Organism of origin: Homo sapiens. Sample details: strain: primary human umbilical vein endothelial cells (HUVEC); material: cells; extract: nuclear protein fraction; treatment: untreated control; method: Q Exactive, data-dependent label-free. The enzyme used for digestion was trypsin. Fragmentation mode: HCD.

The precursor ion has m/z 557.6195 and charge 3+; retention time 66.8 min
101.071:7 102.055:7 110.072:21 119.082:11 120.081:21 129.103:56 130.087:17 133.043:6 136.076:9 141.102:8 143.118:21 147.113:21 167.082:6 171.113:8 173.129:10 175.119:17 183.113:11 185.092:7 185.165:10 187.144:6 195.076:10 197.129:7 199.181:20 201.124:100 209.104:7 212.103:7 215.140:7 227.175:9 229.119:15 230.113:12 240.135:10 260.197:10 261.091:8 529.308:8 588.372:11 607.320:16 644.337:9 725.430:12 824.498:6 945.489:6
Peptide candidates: {"DLTQEMEVHAEKLK": "secure, 99%"}
Mods: none | Precursor error: +1.3 ppm | Backbone bonds with an ion: 7 of 13 | Precursor neutral mass: 1669.837 Da | Order not fixed by the main ion series: D1-L2, T3-Q4, E5-E7, A10-K12
Assignments: 201.124 [a2], 129.103 [y1-H2O], 110.072 [H immonium], 147.113 [y1], 130.087 [y1-NH3], 607.320 [y10^2], 229.119 [b2], 230.113 [int(TQ)], 725.430 [y6], 588.372 [y5], 260.197 [y2], 261.091 [int(EM)], 215.140 [int(LT)], 197.129 [int(LT-H2O)], 101.071 [Q immonium], 212.103 [int(TQ-H2O)], 209.104 [int(HA)], 102.055 [E immonium], 187.144 [int(LT-CO)], 824.498 [y7]